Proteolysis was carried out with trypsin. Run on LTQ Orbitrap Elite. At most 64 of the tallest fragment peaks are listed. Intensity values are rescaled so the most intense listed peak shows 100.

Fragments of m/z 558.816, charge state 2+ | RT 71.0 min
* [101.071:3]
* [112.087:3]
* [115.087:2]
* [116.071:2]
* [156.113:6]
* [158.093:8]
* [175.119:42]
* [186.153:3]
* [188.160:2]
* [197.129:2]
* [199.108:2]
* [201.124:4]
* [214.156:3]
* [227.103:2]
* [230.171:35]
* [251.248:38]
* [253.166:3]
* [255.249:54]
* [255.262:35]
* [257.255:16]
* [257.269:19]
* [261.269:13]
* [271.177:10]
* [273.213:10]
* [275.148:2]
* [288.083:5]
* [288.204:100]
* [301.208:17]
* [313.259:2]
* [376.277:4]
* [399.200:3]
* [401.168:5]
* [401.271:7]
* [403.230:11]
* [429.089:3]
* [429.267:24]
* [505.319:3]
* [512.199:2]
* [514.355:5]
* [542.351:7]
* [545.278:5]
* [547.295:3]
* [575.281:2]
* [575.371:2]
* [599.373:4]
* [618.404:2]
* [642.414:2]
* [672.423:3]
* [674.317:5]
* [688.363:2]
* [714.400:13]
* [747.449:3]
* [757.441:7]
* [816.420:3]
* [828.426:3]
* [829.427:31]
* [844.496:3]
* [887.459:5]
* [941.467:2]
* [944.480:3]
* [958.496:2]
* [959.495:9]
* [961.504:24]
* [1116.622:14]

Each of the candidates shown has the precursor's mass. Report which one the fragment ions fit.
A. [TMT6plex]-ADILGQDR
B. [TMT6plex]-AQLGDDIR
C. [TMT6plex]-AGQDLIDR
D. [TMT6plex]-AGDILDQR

B; [TMT6plex]-AQLGDDIR. Count of matched b and y ions: 4 for A, 12 for B, 5 for C and 3 for D.

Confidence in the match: 0.99
Peak annotations: 101.071 (Q immonium) | 112.087 (R-NH3 immonium) | 158.093 (y1-NH3) | 175.119 (y1) | 230.171 (intact tag) | 271.177 (y2-NH3) | 273.213 (a1) | 288.083 (internal GDD) | 288.204 (y2) | 301.208 (b1) | 401.168 (internal LGDD) | 401.271 (a2) | 403.230 (y3) | 429.267 (b2) | 514.355 (a3) | 542.351 (b3) | 575.281 (y5) | 599.373 (b4) | 688.363 (y6) | 714.400 (b5) | 816.420 (y7) | 829.427 (b6) | 1116.622 (precursor)